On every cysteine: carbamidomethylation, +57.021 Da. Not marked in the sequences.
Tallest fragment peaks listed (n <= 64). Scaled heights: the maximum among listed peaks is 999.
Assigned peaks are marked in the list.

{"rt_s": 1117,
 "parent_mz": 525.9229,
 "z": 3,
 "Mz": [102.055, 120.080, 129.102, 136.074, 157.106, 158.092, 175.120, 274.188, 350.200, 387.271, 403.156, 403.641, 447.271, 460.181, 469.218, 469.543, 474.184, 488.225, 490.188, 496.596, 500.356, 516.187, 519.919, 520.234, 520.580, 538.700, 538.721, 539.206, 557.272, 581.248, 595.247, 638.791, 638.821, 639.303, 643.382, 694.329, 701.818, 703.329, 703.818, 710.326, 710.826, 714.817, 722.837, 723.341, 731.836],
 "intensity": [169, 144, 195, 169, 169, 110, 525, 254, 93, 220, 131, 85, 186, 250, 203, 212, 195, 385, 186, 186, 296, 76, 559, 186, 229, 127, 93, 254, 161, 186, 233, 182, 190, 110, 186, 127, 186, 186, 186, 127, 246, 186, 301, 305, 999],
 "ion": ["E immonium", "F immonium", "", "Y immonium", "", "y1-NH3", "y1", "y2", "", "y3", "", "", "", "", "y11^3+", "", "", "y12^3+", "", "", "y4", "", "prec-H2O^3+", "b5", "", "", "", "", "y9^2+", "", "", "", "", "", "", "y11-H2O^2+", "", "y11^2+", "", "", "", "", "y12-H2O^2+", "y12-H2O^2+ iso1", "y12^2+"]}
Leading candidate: LGEYGFQNELIVR plus a calcium ion in place of two protons (+37.947 Da), site not determined
Est. probability: 90%
Other possibilities: none found
Observed mass: 1574.747 Da

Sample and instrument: The proteins had been digested by trypsin. The method of fragmentation was HCD.